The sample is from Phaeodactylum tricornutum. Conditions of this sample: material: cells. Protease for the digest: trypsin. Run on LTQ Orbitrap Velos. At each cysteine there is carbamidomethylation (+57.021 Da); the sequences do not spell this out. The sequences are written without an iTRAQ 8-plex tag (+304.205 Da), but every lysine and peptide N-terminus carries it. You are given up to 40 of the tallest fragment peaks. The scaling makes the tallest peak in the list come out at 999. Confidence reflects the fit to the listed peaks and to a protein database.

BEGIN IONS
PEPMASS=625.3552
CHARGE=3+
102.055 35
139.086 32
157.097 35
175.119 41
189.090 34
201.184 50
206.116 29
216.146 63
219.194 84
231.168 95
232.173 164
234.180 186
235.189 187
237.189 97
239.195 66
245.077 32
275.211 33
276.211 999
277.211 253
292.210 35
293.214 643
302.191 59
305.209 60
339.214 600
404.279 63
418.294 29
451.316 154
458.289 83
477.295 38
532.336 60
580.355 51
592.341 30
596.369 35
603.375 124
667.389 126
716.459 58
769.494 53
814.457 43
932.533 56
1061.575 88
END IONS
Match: VQALTDEFSQK - high
Mods: only the fixed ones | Chemical formula: C69[13C]14H136N20[15N]2O26 | Error: +1.7 ppm | Bond coverage: 7 of 10 | Neutral mass: 1873.044 Da | Stretches of unproven order: T5-D6, F8-Q10
Peak labels: y1 (451.316) | b1 (404.279) | b2 (532.336) | b3 (603.375) | b4 (716.459) | b6 (932.533) | b7 (1061.575) | imm. E (102.055) | intact tag (305.209)